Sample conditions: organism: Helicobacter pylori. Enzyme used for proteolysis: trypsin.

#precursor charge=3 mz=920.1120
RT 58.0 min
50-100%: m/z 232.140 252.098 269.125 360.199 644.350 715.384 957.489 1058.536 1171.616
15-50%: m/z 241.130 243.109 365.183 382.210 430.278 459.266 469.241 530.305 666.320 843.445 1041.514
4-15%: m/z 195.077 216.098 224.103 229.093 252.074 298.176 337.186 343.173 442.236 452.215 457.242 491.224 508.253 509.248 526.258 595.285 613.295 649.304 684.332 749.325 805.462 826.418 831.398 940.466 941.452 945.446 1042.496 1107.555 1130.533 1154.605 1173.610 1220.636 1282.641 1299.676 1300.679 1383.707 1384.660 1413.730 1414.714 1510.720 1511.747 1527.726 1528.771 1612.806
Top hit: (+57.02)-NPISGSAFNNATNNQLTNQANAVQGR (medium)
Observed mass: 2757.314 Da
Annotation: 216.098 [int(TN)] | 229.093 [int(NN)] | 232.140 [y2] | 241.130 [a2] | 243.109 [int(NQ)] | 252.098 [b2-NH3] | 269.125 [b2] | 298.176 [int(PIS)] | 343.173 [y3-NH3] | 360.199 [y3] | 365.183 [b3-NH3] | 382.210 [b3] | 442.236 [y4-NH3] | 452.215 [b4-NH3] | 457.242 [int(NQLT)] | 459.266 [y4] | 469.241 [b4] | 508.253 [b5-H2O] | 526.258 [b5] | 530.305 [y5] | 595.285 [b6-H2O] | 613.295 [b6] | 644.350 [y6] | 666.320 [b7-H2O] | 684.332 [b7] | 715.384 [y7] | 826.418 [y8-NH3] | 831.398 [b8] | 843.445 [y8] | 940.466 [y9-NH3] | 945.446 [b9] | 957.489 [y9] | 1041.514 [y10-NH3] | 1058.536 [y10] | 1130.533 [b11] | 1154.605 [y11-NH3] | 1171.616 [y11] | 1282.641 [y12-NH3] | 1299.676 [y12] | 1300.679 [y12 isotope] | 1413.730 [y13] | 1510.720 [y14-NH3]